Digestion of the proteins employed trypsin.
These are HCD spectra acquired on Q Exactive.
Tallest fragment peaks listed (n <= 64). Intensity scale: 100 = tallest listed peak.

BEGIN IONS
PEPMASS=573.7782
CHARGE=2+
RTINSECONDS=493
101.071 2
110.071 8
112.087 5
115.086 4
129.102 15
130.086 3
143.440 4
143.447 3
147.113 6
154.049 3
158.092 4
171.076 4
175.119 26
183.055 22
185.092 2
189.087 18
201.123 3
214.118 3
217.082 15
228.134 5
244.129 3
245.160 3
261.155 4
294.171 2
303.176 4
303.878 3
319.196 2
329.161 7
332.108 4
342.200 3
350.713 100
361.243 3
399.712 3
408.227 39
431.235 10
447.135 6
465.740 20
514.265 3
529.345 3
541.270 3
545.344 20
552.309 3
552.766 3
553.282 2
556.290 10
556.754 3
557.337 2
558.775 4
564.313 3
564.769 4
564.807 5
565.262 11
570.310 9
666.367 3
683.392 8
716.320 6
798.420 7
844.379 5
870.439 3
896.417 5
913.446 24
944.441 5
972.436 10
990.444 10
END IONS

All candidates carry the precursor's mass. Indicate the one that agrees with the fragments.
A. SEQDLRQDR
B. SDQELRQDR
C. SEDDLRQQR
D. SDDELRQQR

Option C.

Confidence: confident
Fragment ions:
350.713: y5++
408.227: y6++
175.119: y1
913.446: y7-NH3
465.740: y7++
189.087: a2
217.082: b2
565.262: p-NH3++
431.235: y3
972.436: b8
570.310: y4-NH3
683.392: y5-NH3
798.420: y6-NH3
716.320: b6
447.135: b4
944.441: a8
112.087: imm(R-NH3)
844.379: b7
158.092: y1-NH3
564.769: p-H2O++
332.108: b3
303.176: y2
399.712: y6-NH3++
342.200: y5-NH3++
294.171: y4++
101.071: imm(Q)